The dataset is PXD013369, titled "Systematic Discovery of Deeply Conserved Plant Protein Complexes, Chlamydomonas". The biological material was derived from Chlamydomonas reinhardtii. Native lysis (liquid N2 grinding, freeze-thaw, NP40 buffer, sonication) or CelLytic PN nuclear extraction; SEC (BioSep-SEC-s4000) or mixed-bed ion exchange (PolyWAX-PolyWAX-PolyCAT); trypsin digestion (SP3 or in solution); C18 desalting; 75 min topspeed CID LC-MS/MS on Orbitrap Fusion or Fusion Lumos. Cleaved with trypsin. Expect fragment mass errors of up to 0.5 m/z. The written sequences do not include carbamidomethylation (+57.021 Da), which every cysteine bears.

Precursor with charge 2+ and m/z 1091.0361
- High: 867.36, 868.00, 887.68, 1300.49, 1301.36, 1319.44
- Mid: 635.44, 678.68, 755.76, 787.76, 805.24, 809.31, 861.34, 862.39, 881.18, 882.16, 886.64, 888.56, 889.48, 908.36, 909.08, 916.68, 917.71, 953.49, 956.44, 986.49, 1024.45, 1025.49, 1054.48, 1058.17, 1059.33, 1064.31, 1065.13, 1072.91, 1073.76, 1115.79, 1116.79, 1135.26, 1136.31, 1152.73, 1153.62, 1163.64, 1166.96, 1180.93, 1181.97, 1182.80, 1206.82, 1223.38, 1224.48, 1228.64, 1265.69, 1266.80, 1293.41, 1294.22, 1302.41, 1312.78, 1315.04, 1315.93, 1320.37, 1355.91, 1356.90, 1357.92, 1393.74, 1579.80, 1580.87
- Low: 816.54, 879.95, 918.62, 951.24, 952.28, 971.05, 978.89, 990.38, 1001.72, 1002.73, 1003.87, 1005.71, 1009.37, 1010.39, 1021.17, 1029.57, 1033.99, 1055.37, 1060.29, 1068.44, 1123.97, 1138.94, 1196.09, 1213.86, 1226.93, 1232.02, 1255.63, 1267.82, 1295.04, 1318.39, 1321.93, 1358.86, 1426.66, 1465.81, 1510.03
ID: VFGQAVDAQLQANELDYATK
Estimated confidence: 60%
Observed mass: 2180.058 Da
Marked peaks:
953.49  y8+
1024.45  y9+
1025.49  y9+ iso1
1029.57  b10+
1152.73  y10+
1153.62  y10+ iso1
1228.64  b12+
1265.69  y11+
1266.80  y11+ iso1
1393.74  y12+
1579.80  y14+
1580.87  y14+ iso1